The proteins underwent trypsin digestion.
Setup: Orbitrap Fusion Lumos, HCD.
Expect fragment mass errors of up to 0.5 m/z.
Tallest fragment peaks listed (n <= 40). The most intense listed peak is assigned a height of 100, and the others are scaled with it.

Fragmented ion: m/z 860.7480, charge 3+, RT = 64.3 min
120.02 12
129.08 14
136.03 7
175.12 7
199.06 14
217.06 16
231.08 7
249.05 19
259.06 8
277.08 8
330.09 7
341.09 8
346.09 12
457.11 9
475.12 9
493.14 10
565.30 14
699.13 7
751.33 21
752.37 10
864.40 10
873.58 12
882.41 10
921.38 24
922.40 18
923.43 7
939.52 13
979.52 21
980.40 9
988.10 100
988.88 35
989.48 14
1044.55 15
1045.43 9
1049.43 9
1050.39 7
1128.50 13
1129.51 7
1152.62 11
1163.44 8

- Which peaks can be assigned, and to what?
  y1 at 175.12 | y5 at 565.30 | y7 at 751.33 | y8 at 864.40 | y9 at 921.38 | y10 at 1049.43 | y11 at 1163.44 | y16++ at 882.41 | y17++ at 939.52 | y18++ at 988.10 | y19++ at 1044.55 | y21++ at 1152.62 | b2 at 277.08 | b4 at 493.14 | b2-H2O at 259.06 | b3-H2O at 346.09 | b4-H2O at 475.12 | a2 at 249.05 | immonium F at 120.02 | immonium Y at 136.03 | y7 iso1 at 752.37 | y9 iso1 at 922.40 | y10 iso1 at 1050.39

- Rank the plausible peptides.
  EFSELPDQNEDLNKGIGEGVAYR (prob. 99%)

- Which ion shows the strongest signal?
  It is y18++ at m/z 988.10: the last 18 residues (PDQNEDLNKGIGEGVAYR), charge 2+.

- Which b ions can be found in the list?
  b2 and b4.